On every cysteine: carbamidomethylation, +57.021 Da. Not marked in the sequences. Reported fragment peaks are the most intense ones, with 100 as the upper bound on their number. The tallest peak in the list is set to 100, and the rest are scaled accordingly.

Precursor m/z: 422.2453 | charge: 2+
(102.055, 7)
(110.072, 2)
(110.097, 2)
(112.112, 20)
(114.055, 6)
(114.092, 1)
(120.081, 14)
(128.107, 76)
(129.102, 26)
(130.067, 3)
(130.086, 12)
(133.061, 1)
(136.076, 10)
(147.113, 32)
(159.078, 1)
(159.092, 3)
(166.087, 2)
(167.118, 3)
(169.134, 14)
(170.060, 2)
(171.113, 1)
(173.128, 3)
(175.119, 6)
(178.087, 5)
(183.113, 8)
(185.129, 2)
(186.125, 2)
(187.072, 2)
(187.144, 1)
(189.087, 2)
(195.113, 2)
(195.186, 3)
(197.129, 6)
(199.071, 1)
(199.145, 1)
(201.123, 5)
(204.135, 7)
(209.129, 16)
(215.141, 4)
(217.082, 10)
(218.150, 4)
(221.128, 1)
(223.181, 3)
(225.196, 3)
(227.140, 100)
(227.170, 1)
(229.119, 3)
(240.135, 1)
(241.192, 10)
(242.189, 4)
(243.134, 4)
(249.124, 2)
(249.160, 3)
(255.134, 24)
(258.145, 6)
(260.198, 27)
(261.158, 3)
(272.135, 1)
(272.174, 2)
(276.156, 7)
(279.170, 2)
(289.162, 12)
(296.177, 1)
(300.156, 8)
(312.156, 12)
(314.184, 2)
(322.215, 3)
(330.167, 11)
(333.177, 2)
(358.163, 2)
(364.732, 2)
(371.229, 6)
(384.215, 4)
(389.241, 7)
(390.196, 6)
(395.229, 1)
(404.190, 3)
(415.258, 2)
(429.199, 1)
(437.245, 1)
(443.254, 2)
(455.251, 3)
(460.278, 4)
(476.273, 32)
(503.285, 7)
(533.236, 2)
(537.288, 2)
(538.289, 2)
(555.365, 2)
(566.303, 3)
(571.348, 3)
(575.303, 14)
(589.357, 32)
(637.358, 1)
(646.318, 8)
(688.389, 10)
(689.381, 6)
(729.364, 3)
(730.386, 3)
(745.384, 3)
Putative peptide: [+26.0157]-DLISELK
Confidence in the match: 85%
PTMs: an acetaldehyde adduct on the N-terminus; Calculated mass: 842.4749 Da; Precursor mass error: +1.3 ppm; Matched intensity: 45%; Bond coverage: 5 of 6; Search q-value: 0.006; Measured neutral mass: 842.476 Da; Residues whose order the peaks leave open: D1-L2
Interpreted peaks:
227.140: a2
589.357: y5
147.113: y1
476.273: y4
260.198: y2
129.102: y1-H2O
255.134: b2
312.156: internal-ISE-H2O
130.086: y1-NH3
330.167: internal-ISE
389.241: y3
102.055: immonium E
114.055: a1
371.229: y3-H2O
242.189: y2-H2O
455.251: b4
571.348: y5-H2O
443.254: internal-LISE
437.245: b4-H2O

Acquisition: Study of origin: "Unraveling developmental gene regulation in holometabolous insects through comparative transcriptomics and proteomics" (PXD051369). This one is from Bombyx mori. Recorded for this sample: material: whole animal; time: pupa, day 3 post-pupation; stage: pupa. Enzyme: trypsin. Instrument and fragmentation method: Orbitrap Exploris 480, HCD.